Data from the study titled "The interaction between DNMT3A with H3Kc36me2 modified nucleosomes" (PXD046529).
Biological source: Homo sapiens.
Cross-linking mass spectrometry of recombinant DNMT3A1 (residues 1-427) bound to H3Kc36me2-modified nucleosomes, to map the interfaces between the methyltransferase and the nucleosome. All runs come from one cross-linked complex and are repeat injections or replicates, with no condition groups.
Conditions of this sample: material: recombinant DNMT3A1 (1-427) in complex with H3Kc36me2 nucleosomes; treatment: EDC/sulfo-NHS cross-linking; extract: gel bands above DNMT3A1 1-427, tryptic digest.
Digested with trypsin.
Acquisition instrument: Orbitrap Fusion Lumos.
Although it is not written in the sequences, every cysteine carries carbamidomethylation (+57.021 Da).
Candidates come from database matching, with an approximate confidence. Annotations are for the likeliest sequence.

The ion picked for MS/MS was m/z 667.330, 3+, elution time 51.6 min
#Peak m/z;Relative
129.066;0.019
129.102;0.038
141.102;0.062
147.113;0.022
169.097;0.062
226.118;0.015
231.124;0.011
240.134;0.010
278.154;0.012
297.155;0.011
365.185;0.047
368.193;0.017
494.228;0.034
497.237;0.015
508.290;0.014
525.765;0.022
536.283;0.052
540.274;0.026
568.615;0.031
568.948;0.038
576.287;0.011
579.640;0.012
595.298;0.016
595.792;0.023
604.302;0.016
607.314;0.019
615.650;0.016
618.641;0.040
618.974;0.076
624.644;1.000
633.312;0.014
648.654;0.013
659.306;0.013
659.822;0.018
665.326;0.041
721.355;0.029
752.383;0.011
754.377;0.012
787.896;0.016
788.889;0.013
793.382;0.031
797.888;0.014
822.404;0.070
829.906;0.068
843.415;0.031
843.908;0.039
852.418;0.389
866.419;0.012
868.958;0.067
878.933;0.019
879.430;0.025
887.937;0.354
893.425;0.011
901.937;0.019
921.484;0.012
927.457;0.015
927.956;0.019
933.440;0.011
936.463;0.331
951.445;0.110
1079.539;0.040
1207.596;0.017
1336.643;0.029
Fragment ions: y_1 +K 147.113, y_2 +M 278.154, y_3 +S 365.185, y_4 +E 494.228, y_5 +I 607.314, y_6 +N 721.355, y_7 +T 822.404, y_8 +E 951.445, y_9 +K 1079.539, y_9^2+ 540.274, y_10 +Q 1207.596, y_10^2+ 604.302, y_11^2+ +E[Dehydrated] 659.822, y_13^2+ +GK 752.383, y_14^2+ +A 787.896, y_15^2+ +E 852.418, y_16^2+ +A 887.937, y_17^2+ +P 936.463, y_17^3+ 624.644, b_2 +GA 129.066, b_3 +P 226.118, b_4 +A 297.155, b_6 +EA 497.237, b_9 +GKE[Dehydrated] 793.382, y_1-H2O 129.102, y_8-H2O 933.440, y_10-H2O^2+ 595.298, y_10-NH3^2+ 595.792, y_15-H2O^2+ 843.415, y_15-NH3^2+ 843.908, y_16-H2O^2+ 878.933, y_16-NH3^2+ 879.430, y_17-H2O^2+ 927.457, y_17-NH3^2+ 927.956, b_8-NH3 665.326, internal-AP-CO 141.102, internal-AP 169.097, internal-KE[Dehydrated] 240.134, internal-KE[Dehydrated]Q 368.193
Sequences that fit: {"GAPAEAGKE[Dehydrated]QKETNIESMK": "80%"}